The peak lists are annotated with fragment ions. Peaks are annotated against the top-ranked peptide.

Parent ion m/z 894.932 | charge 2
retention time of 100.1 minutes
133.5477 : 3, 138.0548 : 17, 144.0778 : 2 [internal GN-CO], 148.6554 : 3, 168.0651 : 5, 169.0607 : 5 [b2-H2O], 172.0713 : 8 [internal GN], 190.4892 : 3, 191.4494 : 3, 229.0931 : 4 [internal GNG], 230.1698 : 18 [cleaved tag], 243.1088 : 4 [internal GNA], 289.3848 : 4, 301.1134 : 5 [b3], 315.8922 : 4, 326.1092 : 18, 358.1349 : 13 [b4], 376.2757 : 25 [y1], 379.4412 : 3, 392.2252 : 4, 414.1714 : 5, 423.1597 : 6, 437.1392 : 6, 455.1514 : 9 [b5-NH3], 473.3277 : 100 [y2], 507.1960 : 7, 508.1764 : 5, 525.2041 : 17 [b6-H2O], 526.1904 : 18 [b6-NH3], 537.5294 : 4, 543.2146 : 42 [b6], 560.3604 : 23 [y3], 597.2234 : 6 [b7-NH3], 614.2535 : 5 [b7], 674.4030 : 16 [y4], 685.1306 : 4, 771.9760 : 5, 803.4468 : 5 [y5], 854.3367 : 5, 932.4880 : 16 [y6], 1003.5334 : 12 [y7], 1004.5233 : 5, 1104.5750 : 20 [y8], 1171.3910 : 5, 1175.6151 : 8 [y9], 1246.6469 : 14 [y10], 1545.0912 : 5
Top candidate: (ac)-SGNGNAAATAEENSPK(tmt)
Confidence in the match: firm, 99%
Mods: acetylation on the N-terminus and a TMT 6/10/11-plex tag on K16; Chemical formula: C69[13C]4H118N21[15N]O30; Cleavages seen: 12 of 15; From protein: Porphobilinogen deaminase (HMBS, P08397); Observed mass: 1787.849 Da; Order not fixed by the main ion series: S1-N3, N5-A6

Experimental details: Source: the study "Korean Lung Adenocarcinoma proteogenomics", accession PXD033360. Derived from Homo sapiens. Conditions of this sample: material: lung tissue; clinical group: never-smoker lung adenocarcinoma without EGFR or ALK alteration; extract: tryptic peptides, high-pH reversed-phase fraction, global proteome; fraction: 20. The enzyme used for digestion was trypsin. Acquisition: HCD on Q Exactive.